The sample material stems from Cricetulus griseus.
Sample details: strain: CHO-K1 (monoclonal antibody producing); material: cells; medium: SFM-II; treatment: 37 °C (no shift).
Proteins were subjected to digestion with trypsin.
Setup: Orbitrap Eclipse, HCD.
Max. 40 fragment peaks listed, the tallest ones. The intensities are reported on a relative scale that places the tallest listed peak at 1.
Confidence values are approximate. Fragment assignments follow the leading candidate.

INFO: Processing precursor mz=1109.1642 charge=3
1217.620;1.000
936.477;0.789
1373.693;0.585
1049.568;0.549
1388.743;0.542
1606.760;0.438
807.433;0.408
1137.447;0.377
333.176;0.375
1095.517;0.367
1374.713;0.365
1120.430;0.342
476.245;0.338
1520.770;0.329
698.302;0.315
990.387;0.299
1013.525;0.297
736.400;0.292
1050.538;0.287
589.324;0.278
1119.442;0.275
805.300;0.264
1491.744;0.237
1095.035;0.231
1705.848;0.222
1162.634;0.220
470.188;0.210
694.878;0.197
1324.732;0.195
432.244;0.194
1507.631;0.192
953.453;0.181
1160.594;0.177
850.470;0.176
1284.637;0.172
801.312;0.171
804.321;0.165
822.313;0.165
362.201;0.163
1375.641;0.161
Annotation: [(362.201, "y3 +SQK"), (476.245, "y4 +N"), (589.324, "y5 +L"), (736.400, "y6 +F"), (807.433, "y7 +A"), (936.477, "y8 +E"), (1049.568, "y9 +I"), (1162.634, "y10 +L"), (1388.743, "y12 +PE"), (694.878, "y12^2"), (1491.744, "y13 +C"), (1606.760, "y14 +D"), (1095.035, "y19^2"), (822.313, "b8"), (1137.447, "b10 +WE"), (804.321, "b8-18"), (805.300, "b8-17"), (990.387, "b9-18"), (1119.442, "b10-18"), (1120.430, "b10-17"), (470.188, "internal PEEN"), (698.302, "internal PEENLD")]
Putative IDs: {"GFTDADNTWEPEENLDCPELIEAFLNSQK": 0.90}
PTMs: none; Intensity explained: 57%; Bonds covered: 13 of 28; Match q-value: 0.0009